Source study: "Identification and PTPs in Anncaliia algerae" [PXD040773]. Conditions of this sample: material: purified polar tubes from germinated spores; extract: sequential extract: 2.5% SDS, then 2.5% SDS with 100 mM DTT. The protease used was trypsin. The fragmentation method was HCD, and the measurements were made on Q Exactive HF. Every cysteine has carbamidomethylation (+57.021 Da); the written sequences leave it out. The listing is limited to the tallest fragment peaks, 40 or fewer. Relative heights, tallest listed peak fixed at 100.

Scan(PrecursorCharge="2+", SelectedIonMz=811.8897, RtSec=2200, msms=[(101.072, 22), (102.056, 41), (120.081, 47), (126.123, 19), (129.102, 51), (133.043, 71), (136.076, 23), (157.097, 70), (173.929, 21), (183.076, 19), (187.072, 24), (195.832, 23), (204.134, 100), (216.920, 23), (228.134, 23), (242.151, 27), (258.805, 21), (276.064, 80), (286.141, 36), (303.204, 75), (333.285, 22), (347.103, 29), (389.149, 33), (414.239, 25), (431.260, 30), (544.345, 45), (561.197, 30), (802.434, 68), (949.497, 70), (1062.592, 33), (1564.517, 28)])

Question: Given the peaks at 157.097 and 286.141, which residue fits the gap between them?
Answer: The separation is 129.044, consistent with glutamate (E) at residue mass 129.043.

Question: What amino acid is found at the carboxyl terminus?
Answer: It is lysine (K).

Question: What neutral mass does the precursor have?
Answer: The value is 1621.765 Da, the product of (m/z − 1.00728) and 2.

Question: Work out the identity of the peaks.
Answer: y2 +GK = 204.134, y3 +V = 303.204, y4 +Q = 431.260, y5 +L = 544.345, y7 +EE = 802.434, y8 +F = 949.497, y9 +L = 1062.592, b2 +VG = 157.097, b3 +E = 286.141, b5 +CD = 561.197, y4-NH3 = 414.239, a2 = 129.102, int(GE) = 187.072, int(QV) = 228.134, int(LQ) = 242.151, int(CD) = 276.064, int(GEC) = 347.103, int(CDL) = 389.149, imm. Q = 101.072, imm. E = 102.056, imm. F = 120.081, imm. C(cam) = 133.043

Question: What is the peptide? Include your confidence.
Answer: VGECDLFEELQVGK
Probability: 99%
Alternatives: -